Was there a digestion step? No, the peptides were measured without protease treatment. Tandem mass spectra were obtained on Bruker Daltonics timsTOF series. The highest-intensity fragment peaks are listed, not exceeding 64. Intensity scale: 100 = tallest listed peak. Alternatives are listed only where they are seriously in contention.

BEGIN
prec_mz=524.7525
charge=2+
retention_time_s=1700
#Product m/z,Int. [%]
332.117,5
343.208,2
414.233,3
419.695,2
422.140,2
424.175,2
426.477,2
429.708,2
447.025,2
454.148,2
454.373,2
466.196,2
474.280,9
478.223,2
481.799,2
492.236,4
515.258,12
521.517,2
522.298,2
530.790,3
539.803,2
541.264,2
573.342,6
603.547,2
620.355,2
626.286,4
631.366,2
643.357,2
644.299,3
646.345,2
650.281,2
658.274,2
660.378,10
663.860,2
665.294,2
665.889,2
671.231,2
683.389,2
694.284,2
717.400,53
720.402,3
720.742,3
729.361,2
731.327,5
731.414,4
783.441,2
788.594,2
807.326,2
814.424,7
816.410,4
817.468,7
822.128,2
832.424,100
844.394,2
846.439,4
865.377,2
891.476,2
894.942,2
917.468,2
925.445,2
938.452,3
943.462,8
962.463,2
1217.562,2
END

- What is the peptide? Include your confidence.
  1) SEDGSVRLW (confidence 90%)
2) SEDGSVRIW (confidence 5%)
The I/L forms fit the peaks equally well.

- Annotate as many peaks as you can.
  {"474.280": "y3", "573.342": "y4", "660.378": "y5", "717.400": "y6", "832.424": "y7", "731.327": "b7", "643.357": "y5-NH3", "814.424": "y7-H2O", "943.462": "y8-H2O", "343.208": "int(SVR)"}

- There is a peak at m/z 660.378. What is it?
  Peak at m/z 660.378, assigned y5: the last 5 residues (SVRLW), charge 1+.

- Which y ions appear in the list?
  y3, y4, y5, y6 and y7.

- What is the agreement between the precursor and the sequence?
  The error is -7.7 ppm relative to the theoretical m/z of 524.7565.